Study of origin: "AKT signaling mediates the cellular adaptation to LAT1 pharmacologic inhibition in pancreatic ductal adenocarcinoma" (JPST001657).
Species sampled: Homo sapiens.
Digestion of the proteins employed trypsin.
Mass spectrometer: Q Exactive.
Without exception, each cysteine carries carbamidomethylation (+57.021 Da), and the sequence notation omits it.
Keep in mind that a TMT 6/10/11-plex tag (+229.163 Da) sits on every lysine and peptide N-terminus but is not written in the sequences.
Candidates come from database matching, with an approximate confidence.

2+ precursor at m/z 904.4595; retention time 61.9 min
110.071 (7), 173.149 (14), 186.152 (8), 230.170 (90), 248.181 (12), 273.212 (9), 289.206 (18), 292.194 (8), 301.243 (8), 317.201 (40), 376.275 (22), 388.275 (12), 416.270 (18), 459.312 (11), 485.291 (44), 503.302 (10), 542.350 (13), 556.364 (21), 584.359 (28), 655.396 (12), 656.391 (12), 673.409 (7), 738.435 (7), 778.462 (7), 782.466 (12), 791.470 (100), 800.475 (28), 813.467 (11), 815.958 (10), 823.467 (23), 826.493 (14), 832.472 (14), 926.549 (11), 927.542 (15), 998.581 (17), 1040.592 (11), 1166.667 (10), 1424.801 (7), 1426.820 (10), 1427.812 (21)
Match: SVSVAT[+79.9663]GLNM[+15.9949]M[+15.9949]K
P(correct): 60%
Alternatives: SVS[+79.9663]VATGLNM[+15.9949]M[+15.9949]K 40%
Source protein: BAR/IMD domain-containing adapter protein 2-like 1 (BAIAP2L1, Q9UHR4) | Location: 329-340 | Organism: Homo sapiens
Assigned peaks (top candidate):
m/z 230.170: tag ion
m/z 289.206: a1
m/z 317.201: b1
m/z 376.275: y1
m/z 388.275: a2
m/z 416.270: b2
m/z 459.312: y2-CH4SO
m/z 485.291: b3-H2O
m/z 503.302: b3
m/z 584.359: b4-H2O
m/z 655.396: b5-H2O
m/z 673.409: b5
m/z 813.467: b7-H3PO4
m/z 926.549: b8-H3PO4
m/z 1040.592: b9-H3PO4